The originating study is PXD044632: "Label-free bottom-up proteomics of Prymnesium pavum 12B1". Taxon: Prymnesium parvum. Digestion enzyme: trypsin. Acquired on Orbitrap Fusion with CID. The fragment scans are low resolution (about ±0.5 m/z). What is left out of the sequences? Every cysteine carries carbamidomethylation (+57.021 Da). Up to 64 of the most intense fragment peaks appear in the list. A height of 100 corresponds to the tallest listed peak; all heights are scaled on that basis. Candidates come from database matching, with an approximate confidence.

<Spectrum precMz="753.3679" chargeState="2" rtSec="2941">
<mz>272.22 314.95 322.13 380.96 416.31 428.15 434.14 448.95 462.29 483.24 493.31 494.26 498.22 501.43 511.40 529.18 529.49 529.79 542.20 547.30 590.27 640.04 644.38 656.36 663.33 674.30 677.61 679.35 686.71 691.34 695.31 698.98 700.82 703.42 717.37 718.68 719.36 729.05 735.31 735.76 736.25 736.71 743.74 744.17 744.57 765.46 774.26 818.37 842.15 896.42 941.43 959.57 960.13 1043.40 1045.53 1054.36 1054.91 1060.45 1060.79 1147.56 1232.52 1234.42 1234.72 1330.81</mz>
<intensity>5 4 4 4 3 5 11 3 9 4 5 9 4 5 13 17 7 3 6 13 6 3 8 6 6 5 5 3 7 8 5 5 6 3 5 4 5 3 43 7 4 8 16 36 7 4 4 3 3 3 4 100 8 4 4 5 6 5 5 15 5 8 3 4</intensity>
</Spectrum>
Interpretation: SALSSTPANSGVCVR
Probability correct: 99%
Modifications: only the fixed ones
Elemental formula: C60H104N20O23S
Calculated mass: 1504.7304 Da
Mass error: -6.1 ppm
Bonds covered: 8 of 14
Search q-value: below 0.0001
Protein's organism: Prymnesium parvum
Residues the ladder does not order: S1-L3, A8-S10, G11-V12, V14-R15
Fragment annotation: b(3) at 272.22 | y(3)-H2O at 416.31 | b(5)-H2O at 428.15 | y(3) at 434.14 | b(6)-H2O at 529.18 | b(6) at 547.30 | y(5) at 590.27 | b(7) at 644.38 | precursor-H2O^2 at 744.17 | y(9)-H2O at 941.43 | y(9) at 959.57 | y(10) at 1060.45 | y(11) at 1147.56 | b(13) at 1232.52 | y(12) at 1234.72